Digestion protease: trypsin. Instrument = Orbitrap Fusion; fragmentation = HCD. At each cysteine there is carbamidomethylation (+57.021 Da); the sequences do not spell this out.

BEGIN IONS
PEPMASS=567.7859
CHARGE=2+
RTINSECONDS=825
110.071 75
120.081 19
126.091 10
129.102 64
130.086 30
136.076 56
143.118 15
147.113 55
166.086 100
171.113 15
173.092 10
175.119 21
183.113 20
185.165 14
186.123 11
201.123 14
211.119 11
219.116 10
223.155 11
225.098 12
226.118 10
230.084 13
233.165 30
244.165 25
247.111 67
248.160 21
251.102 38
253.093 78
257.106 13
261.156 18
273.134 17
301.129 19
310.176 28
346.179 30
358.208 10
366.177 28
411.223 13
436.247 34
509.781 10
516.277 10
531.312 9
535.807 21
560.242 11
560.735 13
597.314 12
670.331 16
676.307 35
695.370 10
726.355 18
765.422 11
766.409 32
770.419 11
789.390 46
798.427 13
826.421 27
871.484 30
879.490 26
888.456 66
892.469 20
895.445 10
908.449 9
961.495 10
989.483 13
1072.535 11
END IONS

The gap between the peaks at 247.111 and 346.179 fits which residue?
The gap equals 99.068 and corresponds to valine (V), which has a residue mass of 99.068.

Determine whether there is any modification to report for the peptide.
Yes, specifically oxidation on M2.

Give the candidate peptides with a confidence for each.
1. VM[Oxidation]VICSANPK: 0.99

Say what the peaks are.
y1-H2O 129.102
y1-NH3 130.086
y1 147.113
b2-CH4SO 183.113
a2 219.116
y2 244.165
b2 247.111
b3 346.179
y3 358.208
y5 516.277
y6 676.307
y7 789.390
y8 888.456